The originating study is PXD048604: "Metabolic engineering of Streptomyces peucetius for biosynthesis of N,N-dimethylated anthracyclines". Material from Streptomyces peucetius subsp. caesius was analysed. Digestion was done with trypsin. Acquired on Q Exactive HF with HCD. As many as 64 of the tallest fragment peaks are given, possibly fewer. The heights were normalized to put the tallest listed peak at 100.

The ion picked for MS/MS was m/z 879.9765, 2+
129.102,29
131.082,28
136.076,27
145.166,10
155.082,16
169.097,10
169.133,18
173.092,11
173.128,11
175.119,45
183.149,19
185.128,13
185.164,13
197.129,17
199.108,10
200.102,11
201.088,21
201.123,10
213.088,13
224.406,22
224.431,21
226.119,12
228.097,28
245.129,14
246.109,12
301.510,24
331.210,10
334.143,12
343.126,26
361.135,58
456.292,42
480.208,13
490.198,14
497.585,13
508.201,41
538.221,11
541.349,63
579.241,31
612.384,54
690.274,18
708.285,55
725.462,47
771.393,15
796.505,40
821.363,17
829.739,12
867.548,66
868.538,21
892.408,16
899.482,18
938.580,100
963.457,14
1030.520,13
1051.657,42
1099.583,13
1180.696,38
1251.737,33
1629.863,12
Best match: (cam)-TSDFAEIAAALAPIGVR
Confidence in the match: 0.70
Not ruled out: another sequence or form (0.30)
Precursor neutral mass: 1757.938 Da
Ion assignments: 131.082: a(1), 169.097: AP internal, 173.092: AE-28 internal, 175.119: y(1), 185.128: IA internal, 201.088: AE internal, 228.097: b(2)-18, 246.109: b(2), 331.210: y(3), 334.143: DFA internal, 343.126: b(3)-18, 361.135: b(3), 480.208: a(4), 490.198: b(4)-18, 508.201: b(4), 541.349: y(5), 579.241: b(5), 612.384: y(6), 690.274: b(6)-18, 708.285: b(6), 725.462: y(7), 796.505: y(8), 821.363: b(7), 867.548: y(9), 892.408: b(8), 938.580: y(10), 963.457: b(9), 1051.657: y(11), 1180.696: y(12), 1251.737: y(13)